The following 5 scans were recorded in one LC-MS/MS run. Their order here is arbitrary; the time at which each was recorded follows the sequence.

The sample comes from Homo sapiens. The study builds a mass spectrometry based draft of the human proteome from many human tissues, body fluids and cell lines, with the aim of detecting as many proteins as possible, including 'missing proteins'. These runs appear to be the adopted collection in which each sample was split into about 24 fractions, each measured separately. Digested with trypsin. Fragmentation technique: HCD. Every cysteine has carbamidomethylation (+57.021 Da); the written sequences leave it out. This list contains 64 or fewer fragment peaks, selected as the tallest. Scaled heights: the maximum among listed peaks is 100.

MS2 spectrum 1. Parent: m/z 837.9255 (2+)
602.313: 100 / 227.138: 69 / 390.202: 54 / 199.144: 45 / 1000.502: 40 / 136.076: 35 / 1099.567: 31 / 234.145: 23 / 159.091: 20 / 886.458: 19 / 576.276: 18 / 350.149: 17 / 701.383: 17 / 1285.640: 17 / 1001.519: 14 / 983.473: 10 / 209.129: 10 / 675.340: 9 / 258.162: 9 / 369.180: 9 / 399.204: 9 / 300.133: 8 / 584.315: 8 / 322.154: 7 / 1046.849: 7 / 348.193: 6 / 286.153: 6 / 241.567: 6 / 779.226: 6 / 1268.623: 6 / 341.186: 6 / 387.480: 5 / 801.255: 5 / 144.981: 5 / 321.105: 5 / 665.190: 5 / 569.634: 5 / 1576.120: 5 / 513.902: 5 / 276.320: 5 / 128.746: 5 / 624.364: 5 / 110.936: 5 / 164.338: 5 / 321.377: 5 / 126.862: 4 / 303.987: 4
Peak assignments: y2 234.145, y6 602.313, y7 701.383, y9 886.458, y10 1000.502, y11 1099.567, b2 227.138, b3 390.202, b4 576.276, b5 675.340, b11 1285.640, y6-H2O 584.315, y10-NH3 983.473, y12-NH3 1268.623, b2-H2O 209.129, a2 199.144, internal WV-CO 258.162, internal WV 286.153, internal YW-CO 322.154, internal YW 350.149, imm. Y 136.076, imm. W 159.091
Best match: (ac)-ALYWVNGQVPDGVSK (99%)
Eluted at 53.3 min

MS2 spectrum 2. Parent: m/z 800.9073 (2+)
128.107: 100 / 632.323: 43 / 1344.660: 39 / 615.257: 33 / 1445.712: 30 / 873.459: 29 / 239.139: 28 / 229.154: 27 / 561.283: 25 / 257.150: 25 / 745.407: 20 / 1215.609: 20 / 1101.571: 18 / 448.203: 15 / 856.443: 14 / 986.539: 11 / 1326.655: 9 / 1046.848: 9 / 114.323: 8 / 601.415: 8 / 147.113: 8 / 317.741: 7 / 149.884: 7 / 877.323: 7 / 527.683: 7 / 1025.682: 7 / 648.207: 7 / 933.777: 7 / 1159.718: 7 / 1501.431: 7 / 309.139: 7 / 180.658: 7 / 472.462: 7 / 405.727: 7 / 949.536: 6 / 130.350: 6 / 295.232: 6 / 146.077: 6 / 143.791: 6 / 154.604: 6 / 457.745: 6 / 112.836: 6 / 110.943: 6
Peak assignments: y1 147.113, y4 448.203, y5 561.283, y6 632.323, y7 745.407, y8 873.459, y9 986.539, y10 1101.571, y11 1215.609, y12 1344.660, y13 1445.712, b2 257.150, b5 615.257, y8-NH3 856.443, y12-H2O 1326.655, b2-H2O 239.139, a1 128.107, a2 229.154
Best match: (ac)-ITENDIQIALDDAK (99%)
Eluted at 55.0 min

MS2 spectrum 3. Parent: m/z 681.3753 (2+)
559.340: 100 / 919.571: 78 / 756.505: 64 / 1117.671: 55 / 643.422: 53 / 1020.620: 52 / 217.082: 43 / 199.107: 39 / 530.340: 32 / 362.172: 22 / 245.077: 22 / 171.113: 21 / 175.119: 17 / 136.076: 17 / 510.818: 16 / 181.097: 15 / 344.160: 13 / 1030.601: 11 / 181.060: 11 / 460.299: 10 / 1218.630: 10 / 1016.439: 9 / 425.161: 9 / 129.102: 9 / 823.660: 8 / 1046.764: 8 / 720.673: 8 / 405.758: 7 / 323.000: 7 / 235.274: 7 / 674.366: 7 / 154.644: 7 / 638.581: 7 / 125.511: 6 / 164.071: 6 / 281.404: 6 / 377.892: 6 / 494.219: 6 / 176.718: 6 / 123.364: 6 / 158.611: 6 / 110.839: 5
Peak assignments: y1 175.119, y4 530.340, y5 643.422, y6 756.505, y7 919.571, y8 1020.620, y8++ 510.818, y9 1117.671, y9++ 559.340, b2 245.077, a2 217.082, internal PT-CO 171.113, internal PT-H2O 181.097, internal PT 199.107, internal PTY-H2O 344.160, internal PTY 362.172, imm. Y 136.076
Best match: DEPTYILNIKR (99%)
Eluted at 42.6 min

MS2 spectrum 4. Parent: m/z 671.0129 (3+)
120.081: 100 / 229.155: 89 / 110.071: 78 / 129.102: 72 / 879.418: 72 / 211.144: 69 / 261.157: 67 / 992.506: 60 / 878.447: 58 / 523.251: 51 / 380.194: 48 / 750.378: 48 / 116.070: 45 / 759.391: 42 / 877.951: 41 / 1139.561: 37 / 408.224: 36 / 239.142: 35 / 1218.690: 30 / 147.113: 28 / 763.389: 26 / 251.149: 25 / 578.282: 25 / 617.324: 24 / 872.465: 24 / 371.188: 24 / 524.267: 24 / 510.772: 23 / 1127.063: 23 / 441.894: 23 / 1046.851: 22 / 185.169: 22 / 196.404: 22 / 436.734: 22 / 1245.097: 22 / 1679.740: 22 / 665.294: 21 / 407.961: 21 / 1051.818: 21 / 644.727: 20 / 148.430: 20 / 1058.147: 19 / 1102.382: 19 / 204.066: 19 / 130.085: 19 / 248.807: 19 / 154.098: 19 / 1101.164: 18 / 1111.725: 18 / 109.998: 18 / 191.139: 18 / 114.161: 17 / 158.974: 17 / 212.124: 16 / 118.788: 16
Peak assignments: y1 147.113, y2 261.157, y3 408.224, y4 523.251, y6 750.378, y7 879.418, y8 992.506, y9 1139.561, y14++ 877.951, b6++ 380.194, b7 872.465, b7++ 436.734, y1-H2O 129.102, y1-NH3 130.085, b2-H2O 239.142, b6-H2O++ 371.188, a1 116.070, a2 229.155, internal IH 251.149, imm. H 110.071, imm. F 120.081, y14++ isotope 878.447
Best match: (ac)-TIHDLHLFIENIDFNK (99%)
Eluted at 60.0 min

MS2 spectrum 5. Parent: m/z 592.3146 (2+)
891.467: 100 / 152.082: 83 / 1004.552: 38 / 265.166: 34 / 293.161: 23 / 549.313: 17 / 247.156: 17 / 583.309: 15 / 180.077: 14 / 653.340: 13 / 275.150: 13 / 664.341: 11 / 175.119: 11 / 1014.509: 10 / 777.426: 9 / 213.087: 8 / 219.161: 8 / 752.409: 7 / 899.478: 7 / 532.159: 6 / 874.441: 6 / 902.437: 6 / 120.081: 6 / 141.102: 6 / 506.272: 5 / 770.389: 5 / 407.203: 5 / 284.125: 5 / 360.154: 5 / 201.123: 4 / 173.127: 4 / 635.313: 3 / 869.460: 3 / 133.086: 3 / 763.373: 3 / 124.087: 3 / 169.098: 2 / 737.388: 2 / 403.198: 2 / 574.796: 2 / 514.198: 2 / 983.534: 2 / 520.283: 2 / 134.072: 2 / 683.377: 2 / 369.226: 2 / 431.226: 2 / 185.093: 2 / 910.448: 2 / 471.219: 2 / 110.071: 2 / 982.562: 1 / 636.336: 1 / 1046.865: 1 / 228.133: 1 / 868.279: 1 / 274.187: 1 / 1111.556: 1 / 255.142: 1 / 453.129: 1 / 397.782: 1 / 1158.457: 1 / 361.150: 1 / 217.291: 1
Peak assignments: y1 175.119, y2 274.187, y4 549.313, y5 664.341, y6 777.426, y7 891.467, y8 1004.552, b1 180.077, b2 293.161, b3 407.203, b4 520.283, b5 635.313, b6 763.373, b7 910.448, y7-NH3 874.441, b2-H2O 275.150, a1 152.082, a2 265.166, prec-H2O++ 583.309, internal IN 228.133, internal NIDQ 471.219, imm. H 110.071, imm. F 120.081
Best match: (ac)-HINIDQFVR (99%)
Eluted at 50.4 min